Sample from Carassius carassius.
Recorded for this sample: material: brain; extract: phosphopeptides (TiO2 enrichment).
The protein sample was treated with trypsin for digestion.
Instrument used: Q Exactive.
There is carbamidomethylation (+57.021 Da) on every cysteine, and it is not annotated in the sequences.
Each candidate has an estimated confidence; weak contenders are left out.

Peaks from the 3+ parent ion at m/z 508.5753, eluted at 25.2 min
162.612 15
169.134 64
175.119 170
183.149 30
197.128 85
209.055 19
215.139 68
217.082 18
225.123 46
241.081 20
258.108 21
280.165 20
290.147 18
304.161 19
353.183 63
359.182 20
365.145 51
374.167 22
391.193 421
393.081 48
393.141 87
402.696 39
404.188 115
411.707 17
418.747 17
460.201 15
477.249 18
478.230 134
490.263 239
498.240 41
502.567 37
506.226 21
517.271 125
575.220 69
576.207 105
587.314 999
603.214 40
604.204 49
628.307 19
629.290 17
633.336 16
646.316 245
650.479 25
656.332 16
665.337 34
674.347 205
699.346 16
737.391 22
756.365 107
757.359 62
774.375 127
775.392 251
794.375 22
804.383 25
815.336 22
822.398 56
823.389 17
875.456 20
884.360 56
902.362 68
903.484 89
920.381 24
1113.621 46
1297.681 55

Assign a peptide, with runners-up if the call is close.
1. QDS[+79.9663]PIKTSPVSER	almost certain, 99%

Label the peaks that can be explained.
175.119 is y_1 | 304.161 is y_2 | 391.193 is y_3 | 490.263 is y_4 | 587.314 is y_5 | 674.347 is y_6 | 775.392 is y_7 | 903.484 is y_8 | 1113.621 is y_10 | 374.167 is y_3-NH3 | 656.332 is y_6-H2O | 1297.681 is y_12-H3PO4 | 393.081 is b_3-H2O | 603.214 is b_5-H2O | 604.204 is b_5-NH3 | 920.381 is b_8-NH3 | 460.201 is b_8-H2O²⁺ | 502.567 is parent-H2O³⁺ | 169.134 is int. PV-CO | 197.128 is int. PV | 217.082 is int. SE

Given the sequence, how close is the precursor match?
Error +0.8 ppm vs. calculated m/z 508.5749.

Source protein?
Reticulon (LOC113049099, A0A6P6K797, Carassius auratus), residues 109 to 121 (other genes whose proteins hold it: 1).